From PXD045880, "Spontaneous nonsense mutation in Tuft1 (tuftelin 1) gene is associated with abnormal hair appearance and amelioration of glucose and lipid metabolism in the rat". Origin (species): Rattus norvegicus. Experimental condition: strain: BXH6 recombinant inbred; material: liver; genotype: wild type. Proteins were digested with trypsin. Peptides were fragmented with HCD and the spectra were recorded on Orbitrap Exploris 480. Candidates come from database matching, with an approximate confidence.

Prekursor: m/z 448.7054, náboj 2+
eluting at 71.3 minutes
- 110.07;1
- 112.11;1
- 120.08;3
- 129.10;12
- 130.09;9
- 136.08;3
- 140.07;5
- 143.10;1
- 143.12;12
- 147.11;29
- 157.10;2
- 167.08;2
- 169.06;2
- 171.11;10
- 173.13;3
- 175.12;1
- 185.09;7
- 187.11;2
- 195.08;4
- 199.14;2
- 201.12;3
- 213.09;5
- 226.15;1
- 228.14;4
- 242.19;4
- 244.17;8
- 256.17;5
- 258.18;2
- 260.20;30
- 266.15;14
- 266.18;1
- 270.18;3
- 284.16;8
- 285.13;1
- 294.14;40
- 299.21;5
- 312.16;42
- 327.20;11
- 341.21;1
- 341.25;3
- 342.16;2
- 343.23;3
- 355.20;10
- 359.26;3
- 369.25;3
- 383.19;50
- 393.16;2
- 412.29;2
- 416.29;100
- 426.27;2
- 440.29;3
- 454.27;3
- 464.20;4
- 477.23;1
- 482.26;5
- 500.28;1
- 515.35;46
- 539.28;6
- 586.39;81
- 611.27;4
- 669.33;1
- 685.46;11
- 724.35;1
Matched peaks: 147.11 = y1 +K, 244.17 = y2 +P, 393.16 = y3 +C[Methylthio], 464.20 = y4 +A, 611.27 = y5 +F, 724.35 = y6 +L, 129.10 = y1-H2O, 130.09 = y1-NH3, 226.15 = y2-H2O, 120.08 = imm F
Call: GDLFAC[Methylthio]PK, 90%
Mods: methylthio (MMTS) blocking on C6
Elemental formula: C39H61N9O11S2
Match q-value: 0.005
Measured neutral mass: 895.396 Da